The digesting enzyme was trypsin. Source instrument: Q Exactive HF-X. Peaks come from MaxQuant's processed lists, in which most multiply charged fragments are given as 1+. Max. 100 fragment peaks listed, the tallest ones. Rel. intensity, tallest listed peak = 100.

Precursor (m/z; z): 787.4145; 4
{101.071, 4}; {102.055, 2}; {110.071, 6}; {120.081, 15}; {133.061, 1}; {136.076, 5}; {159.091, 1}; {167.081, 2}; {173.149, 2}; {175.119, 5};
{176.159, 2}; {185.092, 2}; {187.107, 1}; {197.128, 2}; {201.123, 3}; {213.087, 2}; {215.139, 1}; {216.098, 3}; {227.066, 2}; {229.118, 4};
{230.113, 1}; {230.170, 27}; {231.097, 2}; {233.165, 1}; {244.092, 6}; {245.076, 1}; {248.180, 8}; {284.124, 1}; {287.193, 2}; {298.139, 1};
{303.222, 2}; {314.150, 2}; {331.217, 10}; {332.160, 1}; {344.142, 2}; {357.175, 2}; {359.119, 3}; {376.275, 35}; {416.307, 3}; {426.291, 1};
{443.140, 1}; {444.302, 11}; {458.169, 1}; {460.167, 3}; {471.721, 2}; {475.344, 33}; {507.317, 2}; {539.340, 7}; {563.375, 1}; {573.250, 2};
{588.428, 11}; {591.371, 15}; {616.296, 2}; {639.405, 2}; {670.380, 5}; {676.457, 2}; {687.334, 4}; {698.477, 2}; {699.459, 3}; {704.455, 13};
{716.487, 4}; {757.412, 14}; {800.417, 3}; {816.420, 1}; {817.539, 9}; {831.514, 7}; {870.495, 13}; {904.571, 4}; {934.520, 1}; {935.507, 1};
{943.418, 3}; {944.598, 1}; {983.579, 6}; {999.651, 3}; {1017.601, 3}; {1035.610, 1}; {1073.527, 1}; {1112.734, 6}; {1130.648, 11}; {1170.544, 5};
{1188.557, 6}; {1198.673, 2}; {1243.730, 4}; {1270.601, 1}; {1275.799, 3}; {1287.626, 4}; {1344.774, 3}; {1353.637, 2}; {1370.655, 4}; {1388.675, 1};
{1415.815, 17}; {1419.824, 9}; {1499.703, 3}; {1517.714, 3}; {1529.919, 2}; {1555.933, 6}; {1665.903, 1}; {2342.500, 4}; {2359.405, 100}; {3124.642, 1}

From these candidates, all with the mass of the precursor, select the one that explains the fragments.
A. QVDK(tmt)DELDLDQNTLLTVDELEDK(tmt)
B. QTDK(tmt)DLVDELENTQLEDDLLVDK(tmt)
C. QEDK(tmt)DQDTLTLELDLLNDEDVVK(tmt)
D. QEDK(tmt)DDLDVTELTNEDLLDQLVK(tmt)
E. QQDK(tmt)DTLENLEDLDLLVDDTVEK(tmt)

QEDK(tmt)DDLDVTELTNEDLLDQLVK(tmt), candidate D. b and y ions with a match: 2 for A, 2 for B, 2 for C, 11 for D and 1 for E.

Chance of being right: 95%
Assigned peaks: 376.275 y1; 475.344 y2; 588.428 y3; 716.487 y4; 831.514 y5; 944.598 y6; 1073.527 b7; 1188.557 b8; 1287.626 b9; 1388.675 b10; 1517.714 b11; 698.477 y4-H2O; 699.459 y4-NH3; 943.418 b6-NH3; 471.721 b6-H2O++; 1170.544 b8-H2O; 1270.601 b9-NH3; 1370.655 b10-H2O; 1499.703 b11-H2O; 101.071 a1; 230.113 a2; 357.175 internal LDQ; 359.119 internal NED; 460.167 internal TNED; 102.055 Imm-E; 230.170 intact tag